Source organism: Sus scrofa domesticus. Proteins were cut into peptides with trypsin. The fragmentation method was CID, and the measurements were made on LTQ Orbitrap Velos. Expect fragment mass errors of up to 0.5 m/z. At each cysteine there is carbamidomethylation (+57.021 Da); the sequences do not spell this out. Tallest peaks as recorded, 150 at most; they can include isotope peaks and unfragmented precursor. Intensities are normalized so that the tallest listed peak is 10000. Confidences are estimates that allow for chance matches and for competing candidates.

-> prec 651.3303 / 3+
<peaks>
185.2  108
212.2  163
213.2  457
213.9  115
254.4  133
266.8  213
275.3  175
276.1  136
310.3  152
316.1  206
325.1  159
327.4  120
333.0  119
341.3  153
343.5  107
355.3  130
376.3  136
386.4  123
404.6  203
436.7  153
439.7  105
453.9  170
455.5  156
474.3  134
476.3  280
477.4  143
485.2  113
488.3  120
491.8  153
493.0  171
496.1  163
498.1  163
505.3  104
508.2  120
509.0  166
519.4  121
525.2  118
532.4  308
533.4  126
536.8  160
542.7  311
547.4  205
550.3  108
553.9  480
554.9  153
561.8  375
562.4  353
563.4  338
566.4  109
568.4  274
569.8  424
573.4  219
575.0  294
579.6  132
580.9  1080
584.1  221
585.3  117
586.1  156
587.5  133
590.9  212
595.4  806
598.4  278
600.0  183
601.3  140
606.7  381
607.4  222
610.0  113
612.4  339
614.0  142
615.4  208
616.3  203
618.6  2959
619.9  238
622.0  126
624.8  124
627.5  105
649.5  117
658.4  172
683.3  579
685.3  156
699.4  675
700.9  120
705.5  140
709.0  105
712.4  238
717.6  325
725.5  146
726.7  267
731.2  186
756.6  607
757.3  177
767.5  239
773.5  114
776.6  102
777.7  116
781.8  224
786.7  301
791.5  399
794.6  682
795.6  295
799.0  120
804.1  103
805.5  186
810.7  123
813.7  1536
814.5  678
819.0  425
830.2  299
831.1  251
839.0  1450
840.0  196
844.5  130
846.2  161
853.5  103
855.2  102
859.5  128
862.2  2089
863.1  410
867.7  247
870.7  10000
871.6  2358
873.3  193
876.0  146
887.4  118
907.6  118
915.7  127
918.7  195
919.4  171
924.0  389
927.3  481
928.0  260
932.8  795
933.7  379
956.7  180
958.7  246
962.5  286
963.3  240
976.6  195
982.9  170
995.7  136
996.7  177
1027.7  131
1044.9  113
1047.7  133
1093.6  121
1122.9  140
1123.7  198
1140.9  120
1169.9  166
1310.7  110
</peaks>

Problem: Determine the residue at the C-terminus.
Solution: Lysine (K).

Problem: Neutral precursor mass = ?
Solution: Subtract 1.00728 from the m/z and multiply the result by 3: 1950.969 Da.

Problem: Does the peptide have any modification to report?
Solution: Yes, specifically oxidation on M5.

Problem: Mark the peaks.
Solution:
870.7 → y16²⁺
618.6 → y12²⁺ or y17³⁺
862.2 → y16-NH3²⁺
813.7 → y15²⁺
580.9 → y16³⁺
794.6 → y7
756.6 → y14²⁺
213.2 → b2
561.8 → y11²⁺
532.4 → y5
795.6 → y7 iso1
533.4 → y5 iso1

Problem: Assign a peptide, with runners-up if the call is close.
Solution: VLNNM[Oxidation]EIGASLFDKEGAK (confidence 0.99)

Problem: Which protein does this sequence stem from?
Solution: Phosphoglycerate kinase (PGK2, A0A8D0S725), residues 247 to 264.

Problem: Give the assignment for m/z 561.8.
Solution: The ion observed at m/z 561.8 is y11²⁺. It represents the last 11 residues (GASLFDKEGAK), charge 2+.

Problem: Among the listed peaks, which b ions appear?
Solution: b2.